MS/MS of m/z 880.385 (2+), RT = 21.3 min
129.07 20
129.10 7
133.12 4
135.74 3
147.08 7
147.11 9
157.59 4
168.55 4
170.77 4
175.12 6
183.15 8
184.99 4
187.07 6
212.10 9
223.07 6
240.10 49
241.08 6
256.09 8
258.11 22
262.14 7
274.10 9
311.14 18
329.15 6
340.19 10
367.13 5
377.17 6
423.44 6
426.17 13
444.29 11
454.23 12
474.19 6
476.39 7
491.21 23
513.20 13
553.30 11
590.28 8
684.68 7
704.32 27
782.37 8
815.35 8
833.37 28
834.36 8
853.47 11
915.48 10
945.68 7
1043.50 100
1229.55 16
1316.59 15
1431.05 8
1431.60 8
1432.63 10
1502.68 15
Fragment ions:
y1-H2O+: 129.10
y1+: 147.11
internal-AD: 187.07
b2-H2O+: 240.10
b2-NH3+: 241.08
internal-ADS-H2O: 256.09
b2+: 258.11
y2+: 262.14
internal-ADS: 274.10
b3-H2O+: 311.14
b3+: 329.15
internal-EPI: 340.19
y3+: 377.17
b4-H2O+: 426.17
internal-PIEN: 454.23
y4-NH3+: 474.19
y4+: 491.21
b5-H2O+: 513.20
internal-PIENV: 553.30
y5+: 590.28
y6+: 704.32
y7-H2O+: 815.35
y7+: 833.37
y9+: 1043.50
y11+: 1229.55
y12+: 1316.59
y13+: 1431.60
y14+: 1502.68
Top hit: EQADSGEPIENVNDDK - almost certain
Formula: C70H110N20O33
Monoisotopic mass: 1758.7544 Da
Explained intensity: 73%
Backbone bonds with an ion: 12 of 15
Precursor neutral mass: 1758.755 Da

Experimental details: Protein digestion was performed with trypsin. Precursors were fragmented using HCD.